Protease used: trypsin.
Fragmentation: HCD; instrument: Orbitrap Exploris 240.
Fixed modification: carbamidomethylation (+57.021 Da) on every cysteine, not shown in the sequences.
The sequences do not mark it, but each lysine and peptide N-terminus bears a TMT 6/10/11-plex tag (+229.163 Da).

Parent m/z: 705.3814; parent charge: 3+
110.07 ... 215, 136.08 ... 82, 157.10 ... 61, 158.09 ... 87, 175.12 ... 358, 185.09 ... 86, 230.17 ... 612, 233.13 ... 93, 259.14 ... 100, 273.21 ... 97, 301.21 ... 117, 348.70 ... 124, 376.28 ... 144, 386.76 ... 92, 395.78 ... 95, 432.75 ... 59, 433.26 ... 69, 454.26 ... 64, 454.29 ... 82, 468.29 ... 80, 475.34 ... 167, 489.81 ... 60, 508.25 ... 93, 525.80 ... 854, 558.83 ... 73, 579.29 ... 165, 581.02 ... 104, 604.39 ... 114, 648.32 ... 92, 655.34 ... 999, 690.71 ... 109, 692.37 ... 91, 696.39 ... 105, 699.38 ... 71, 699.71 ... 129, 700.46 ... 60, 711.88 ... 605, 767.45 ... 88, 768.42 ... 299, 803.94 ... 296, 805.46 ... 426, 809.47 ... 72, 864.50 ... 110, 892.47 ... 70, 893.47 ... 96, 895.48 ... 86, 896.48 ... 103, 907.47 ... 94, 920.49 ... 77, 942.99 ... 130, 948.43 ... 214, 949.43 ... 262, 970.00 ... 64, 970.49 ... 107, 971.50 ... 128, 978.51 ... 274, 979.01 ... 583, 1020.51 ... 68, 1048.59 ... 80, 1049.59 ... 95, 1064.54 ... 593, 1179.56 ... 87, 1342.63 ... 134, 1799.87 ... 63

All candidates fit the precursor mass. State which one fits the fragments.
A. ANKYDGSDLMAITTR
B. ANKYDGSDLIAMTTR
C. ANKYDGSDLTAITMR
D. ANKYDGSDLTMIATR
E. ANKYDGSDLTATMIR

B, ANKYDGSDLIAMTTR.

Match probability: 99%
Matched peaks: 136.08 is imm(Y), 158.09 is y1-NH3, 175.12 is y1, 230.17 is whole tag, 259.14 is y2-NH3, 273.21 is a1, 301.21 is b1, 386.76 is b3^2, 468.29 is b4^2, 508.25 is y4, 525.80 is b5^2, 579.29 is y5, 655.34 is b8^2, 692.37 is y6, 699.38 is p-H2O^3, 699.71 is p-NH3^3, 711.88 is b9^2, 768.42 is b10^2, 803.94 is b11^2, 805.46 is y7, 907.47 is y14^2, 920.49 is y8, 1064.54 is y10, 1179.56 is y11, 1342.63 is y12